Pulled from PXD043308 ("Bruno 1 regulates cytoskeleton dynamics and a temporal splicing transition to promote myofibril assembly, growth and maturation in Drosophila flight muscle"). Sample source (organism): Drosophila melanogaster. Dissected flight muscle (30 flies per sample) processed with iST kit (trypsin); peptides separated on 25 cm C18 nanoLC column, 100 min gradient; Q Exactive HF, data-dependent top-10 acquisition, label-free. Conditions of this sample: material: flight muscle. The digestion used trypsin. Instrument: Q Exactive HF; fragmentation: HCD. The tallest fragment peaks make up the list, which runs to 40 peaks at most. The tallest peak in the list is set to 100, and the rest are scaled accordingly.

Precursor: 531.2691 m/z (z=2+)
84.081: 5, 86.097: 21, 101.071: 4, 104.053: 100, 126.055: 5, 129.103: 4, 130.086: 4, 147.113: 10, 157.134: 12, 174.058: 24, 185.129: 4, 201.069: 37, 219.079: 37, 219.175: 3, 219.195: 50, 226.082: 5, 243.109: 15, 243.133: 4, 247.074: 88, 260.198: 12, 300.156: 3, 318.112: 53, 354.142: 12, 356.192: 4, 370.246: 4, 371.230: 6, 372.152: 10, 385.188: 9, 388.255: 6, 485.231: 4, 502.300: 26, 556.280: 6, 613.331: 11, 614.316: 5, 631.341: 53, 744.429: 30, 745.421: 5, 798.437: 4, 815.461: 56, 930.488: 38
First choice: MDALENQLK (firm)
Chemical formula: C44H76N12O16S | Monoisotopic mass: 1060.5223 Da | Mass error: +1.3 ppm | Bond coverage: 8 of 8 | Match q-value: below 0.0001 | Residues whose order the peaks leave open: none
Ion assignments:
84.081,imm. K-NH3
86.097,imm. L/I
101.071,imm. Q
104.053,imm. M
129.103,y1-H2O
130.086,y1-NH3
147.113,y1
157.134,internal AL-CO
185.129,internal AL
219.079,a2
243.109,internal NQ
243.133,internal LE
247.074,b2
260.198,y2
300.156,internal DAL
318.112,b3
354.142,internal ENQ-H2O
356.192,internal NQL
370.246,y3-H2O
371.230,y3-NH3
372.152,internal ENQ
388.255,y3
502.300,y4
613.331,y5-H2O
614.316,y5-NH3
631.341,y5
744.429,y6
798.437,y7-NH3
815.461,y7
930.488,y8